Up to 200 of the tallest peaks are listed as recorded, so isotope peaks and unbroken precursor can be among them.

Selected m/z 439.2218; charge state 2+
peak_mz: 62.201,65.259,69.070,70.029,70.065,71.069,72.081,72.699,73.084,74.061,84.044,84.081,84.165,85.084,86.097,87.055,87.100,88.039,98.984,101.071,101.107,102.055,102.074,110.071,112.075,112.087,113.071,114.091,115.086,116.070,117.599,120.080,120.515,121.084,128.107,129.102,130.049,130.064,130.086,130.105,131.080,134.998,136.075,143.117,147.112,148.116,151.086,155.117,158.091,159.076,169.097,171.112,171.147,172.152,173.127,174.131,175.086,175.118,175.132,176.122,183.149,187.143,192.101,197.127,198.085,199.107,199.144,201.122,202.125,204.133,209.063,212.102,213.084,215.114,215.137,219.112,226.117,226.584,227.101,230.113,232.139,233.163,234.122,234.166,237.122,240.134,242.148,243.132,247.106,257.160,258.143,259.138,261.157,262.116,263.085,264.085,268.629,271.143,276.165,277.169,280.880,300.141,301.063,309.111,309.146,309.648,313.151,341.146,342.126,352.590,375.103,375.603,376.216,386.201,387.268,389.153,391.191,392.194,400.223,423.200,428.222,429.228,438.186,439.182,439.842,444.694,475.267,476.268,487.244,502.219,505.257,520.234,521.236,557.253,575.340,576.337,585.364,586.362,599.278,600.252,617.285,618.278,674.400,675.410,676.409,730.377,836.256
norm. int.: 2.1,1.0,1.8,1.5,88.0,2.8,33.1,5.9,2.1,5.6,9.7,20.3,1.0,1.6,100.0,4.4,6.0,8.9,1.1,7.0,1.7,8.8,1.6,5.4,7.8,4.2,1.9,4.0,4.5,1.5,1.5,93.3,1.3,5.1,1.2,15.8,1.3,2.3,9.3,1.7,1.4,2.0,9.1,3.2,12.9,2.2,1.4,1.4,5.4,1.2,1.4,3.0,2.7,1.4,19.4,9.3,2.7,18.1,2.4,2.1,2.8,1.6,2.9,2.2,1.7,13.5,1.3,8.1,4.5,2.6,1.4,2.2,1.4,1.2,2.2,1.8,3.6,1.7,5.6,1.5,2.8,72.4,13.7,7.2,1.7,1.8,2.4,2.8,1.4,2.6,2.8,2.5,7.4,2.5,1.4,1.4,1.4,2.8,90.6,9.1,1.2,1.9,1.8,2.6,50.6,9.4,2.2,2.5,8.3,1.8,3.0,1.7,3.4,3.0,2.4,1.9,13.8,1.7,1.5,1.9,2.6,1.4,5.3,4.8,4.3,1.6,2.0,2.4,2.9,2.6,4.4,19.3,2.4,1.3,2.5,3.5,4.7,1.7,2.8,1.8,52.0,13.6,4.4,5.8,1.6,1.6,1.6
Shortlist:
  FIPEDTR, probability 0.99
PTMs: none | Monoisotopic mass: 876.4341 Da | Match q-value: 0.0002 | Observed mass: 876.429 Da | Residues the ladder does not order: F1-I2
Annotated peaks: 86.10 Imm-L/I, 120.08 Imm-F, 276.17 y2, 70.07 Imm-P, 233.16 a2, 617.29 y5, 309.15 y5^2, 520.23 y4, 175.12 y1, 391.19 y3, 199.11 int. PE-28, 84.04 Imm-E-18, 309.65 y5^2 M+1, 277.17 y2 M+1, 88.04 Imm-D, 102.06 Imm-E, 342.13 int. PED, 261.16 b2, 234.17 a2 M+1, 87.10 Imm-L/I M+1, 74.06 Imm-T, 227.10 int. PE, 158.09 y1-17, 121.08 Imm-F M+1, 112.09 Imm-R-17, 71.07 Imm-P M+1, 599.28 y5-18, 502.22 y4-18, 259.14 y2-17, 521.24 y4 M+1, 176.12 y1 M+1, 300.14 y5-18^2, 392.19 y3 M+1

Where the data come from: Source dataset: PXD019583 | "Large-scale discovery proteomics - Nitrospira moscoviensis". The sample comes from Nitrospira moscoviensis. Conditions of this sample: run type: fraction series; strain: M-1; genome: NZ_CP011801.1; material: cells; medium: NOB mineral salts medium with nitrite; setting: membrane bioreactor, steady state; extract: soluble protein fraction, high pH reversed-phase fractionated; fraction: high pH fraction 2. The enzyme used for digestion was trypsin. Which instrument? Q Exactive.